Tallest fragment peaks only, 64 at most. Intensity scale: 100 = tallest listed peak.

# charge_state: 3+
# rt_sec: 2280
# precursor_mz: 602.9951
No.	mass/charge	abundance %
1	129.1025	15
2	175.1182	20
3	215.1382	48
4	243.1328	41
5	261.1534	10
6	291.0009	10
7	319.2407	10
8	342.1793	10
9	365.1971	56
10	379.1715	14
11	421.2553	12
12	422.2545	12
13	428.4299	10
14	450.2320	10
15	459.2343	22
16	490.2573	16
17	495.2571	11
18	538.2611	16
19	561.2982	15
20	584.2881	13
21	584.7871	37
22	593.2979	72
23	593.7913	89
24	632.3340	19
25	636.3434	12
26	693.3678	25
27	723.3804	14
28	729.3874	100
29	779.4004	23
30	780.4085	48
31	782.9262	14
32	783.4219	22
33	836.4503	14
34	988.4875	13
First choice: IELQKEHSLPAATQNK
Confidence: 0.90
Modified residues: none
Formula: C78H131N23O26
Precursor mass error: -0.1 ppm
Explained intensity: 41%
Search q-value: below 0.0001
Measured neutral mass: 1805.963 Da
Order not fixed by the main ion series: I1-E2, L3-L9, T13-Q14, N15-K16
Ions assigned: 129.1025 y1-H2O | 215.1382 a2 | 243.1328 b2 | 261.1534 y2 | 365.1971 y7^2+ | 490.2573 y4 | 561.2982 y5 | 632.3340 y6 | 729.3874 y7 | 782.9262 y14^2+ | 783.4219 y14^2+ isotope

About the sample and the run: The specimen is from Bacillus atrophaeus ATCC 9372. Sample details: strain: ATCC 9372; material: spores; extract: SDS-PAGE single band, trypsin digest. Protease for the digest: trypsin. Instrument: Q Exactive HF.